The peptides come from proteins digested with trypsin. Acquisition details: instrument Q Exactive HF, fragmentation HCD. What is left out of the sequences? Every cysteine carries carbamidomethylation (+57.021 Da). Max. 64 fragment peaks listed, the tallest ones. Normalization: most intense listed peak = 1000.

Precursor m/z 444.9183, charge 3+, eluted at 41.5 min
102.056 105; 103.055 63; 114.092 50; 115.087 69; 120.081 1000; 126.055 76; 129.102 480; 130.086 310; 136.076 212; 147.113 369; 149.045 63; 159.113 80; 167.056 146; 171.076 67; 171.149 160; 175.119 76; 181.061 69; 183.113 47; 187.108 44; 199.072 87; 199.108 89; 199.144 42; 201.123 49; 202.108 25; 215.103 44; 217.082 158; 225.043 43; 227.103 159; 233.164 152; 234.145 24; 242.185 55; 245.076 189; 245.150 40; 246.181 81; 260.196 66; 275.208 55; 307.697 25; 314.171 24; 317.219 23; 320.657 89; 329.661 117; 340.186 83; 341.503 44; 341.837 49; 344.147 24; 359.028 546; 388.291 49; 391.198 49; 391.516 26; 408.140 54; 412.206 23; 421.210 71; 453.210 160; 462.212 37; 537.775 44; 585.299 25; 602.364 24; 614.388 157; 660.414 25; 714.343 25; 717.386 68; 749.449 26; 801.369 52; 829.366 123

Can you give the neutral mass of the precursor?
M = (m/z − 1.00728) × 3 = 1331.733 Da.

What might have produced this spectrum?
1. VVDEYLPEIKK, 99%

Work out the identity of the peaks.
y1 147.113, y2 275.208, y3 388.291, y5 614.388, y5^2+ 307.697, b2 199.144, b3 314.171, y1-H2O 129.102, y1-NH3 130.086, a2 171.149, int LPE 340.186, int VDE 344.147, int DEY 408.140, imm. E 102.056, imm. Y 136.076

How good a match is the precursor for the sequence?
Using the theoretical m/z of 444.9185, one obtains an error of -0.4 ppm.

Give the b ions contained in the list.
b2 and b3.